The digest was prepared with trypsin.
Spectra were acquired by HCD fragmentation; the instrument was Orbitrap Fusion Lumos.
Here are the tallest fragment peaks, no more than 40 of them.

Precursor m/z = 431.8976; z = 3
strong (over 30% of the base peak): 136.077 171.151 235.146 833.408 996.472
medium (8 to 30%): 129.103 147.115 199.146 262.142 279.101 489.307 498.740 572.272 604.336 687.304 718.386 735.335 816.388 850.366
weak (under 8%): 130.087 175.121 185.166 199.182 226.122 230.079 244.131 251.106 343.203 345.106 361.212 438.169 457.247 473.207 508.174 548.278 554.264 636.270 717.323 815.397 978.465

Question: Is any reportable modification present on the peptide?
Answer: No, nothing to report.

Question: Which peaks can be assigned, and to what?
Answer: 129.103 y1-H2O, 130.087 y1-NH3, 136.077 imm(Y), 147.115 y1, 171.151 a2, 199.146 b2, 230.079 DN internal, 244.131 y2-H2O, 251.106 YD-CO internal, 262.142 y2, 279.101 YD internal, 343.203 y3-H2O, 345.106 DND internal, 361.212 y3, 457.247 NDKV internal, 473.207 DNDK internal, 489.307 y4, 498.740 y8^2+, 508.174 YDND internal, 548.278 y9^2+, 604.336 y5, 718.386 y6, 815.397 y7-H2O, 816.388 y7-NH3, 833.408 y7, 978.465 y8-H2O, 996.472 y8

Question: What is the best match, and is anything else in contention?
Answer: VVVYDNDKVDK (prob. 99%)

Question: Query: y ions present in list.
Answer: y1, y2, y3, y4, y5, y6, y7, y8 and y9.

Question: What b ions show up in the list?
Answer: b2.